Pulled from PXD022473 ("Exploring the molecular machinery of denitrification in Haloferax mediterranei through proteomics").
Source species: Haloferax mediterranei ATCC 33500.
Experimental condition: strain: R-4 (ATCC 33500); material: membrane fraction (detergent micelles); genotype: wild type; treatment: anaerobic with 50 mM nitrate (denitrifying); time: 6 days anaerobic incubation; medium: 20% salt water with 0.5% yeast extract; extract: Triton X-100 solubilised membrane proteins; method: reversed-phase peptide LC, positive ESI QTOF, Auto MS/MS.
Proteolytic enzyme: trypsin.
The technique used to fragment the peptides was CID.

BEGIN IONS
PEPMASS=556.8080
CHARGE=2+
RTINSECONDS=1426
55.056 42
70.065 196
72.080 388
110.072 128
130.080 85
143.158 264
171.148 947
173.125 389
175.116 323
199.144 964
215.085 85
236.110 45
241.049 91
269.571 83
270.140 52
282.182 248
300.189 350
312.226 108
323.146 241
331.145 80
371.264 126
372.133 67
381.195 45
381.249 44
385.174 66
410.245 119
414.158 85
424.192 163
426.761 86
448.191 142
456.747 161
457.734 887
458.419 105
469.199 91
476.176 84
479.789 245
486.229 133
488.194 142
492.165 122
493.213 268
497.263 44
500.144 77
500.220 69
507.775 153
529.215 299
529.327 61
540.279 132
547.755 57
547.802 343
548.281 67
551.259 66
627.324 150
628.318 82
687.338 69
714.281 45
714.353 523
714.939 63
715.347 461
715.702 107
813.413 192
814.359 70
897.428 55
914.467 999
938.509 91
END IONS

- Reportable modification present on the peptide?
  None.

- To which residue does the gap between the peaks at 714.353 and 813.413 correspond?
  The step is 99.060; valine (V) has residue mass 99.068 and matches it.

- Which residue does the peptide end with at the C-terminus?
  It is arginine (R).

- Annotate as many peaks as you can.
  175.116 is y1+ +R, 540.279 is y4+ +EVH, 627.324 is y5+ +S, 714.353 is y6+ +S, 813.413 is y7+ +V, 914.467 is y8+ +T, 457.734 is y8++, 199.144 is b2+ +VV, 300.189 is b3+ +T, 938.509 is b9+, 897.428 is y8-NH3+, 282.182 is b3-H2O+, 381.249 is b4-H2O+, 171.148 is a2+, 547.802 is precursor-H2O++, 548.281 is precursor-NH3++, 72.080 is imm V, 110.072 is imm H

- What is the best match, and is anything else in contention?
  VVTVSSEVHR
P(correct): 0.99